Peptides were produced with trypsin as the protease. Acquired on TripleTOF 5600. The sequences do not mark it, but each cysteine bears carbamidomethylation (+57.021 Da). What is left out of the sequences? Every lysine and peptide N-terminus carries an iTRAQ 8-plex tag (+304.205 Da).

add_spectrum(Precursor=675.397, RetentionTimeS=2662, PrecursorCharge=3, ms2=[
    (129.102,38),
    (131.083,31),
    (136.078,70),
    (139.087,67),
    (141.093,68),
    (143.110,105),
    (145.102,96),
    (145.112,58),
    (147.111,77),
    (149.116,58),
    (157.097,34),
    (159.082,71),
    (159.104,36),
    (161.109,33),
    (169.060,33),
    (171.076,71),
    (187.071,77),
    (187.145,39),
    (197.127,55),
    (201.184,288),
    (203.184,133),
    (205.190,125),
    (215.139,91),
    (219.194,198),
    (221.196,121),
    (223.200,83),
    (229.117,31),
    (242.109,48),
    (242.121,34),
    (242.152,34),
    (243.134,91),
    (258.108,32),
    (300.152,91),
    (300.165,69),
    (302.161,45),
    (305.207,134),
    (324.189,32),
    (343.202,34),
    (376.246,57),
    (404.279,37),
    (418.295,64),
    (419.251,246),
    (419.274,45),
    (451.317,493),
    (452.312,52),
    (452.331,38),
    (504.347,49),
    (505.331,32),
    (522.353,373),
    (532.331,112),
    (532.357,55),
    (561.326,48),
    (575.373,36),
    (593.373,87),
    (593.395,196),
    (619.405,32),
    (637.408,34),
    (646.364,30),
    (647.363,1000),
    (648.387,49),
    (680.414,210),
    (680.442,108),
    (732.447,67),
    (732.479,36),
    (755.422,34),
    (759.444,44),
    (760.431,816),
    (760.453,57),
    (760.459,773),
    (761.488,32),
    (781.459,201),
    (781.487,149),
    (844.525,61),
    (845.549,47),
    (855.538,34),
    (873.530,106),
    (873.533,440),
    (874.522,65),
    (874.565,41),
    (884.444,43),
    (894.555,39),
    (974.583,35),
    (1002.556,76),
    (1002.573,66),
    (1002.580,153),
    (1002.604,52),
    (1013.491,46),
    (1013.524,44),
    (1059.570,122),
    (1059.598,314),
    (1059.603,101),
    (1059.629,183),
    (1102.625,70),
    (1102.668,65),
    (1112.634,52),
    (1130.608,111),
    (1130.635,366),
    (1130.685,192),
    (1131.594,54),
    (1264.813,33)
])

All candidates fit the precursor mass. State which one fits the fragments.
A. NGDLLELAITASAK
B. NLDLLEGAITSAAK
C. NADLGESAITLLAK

Final answer: B, NLDLLEGAITSAAK. Matching b and y ions: 8 for A, 14 for B and 3 for C.

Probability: 0.99
Fragment annotation: 242.152 (GAI internal), 258.108 (EGA internal), 419.251 (b1), 451.317 (y1), 504.347 (a2), 505.331 (y2-17), 522.353 (y2), 532.331 (b2), 593.395 (y3), 647.363 (b3), 680.414 (y4), 760.453 (b4), 781.459 (y5), 855.538 (b5-18), 873.533 (b5), 894.555 (y6), 974.583 (a6), 1002.580 (b6), 1059.598 (b7), 1112.634 (b8-18), 1130.635 (b8)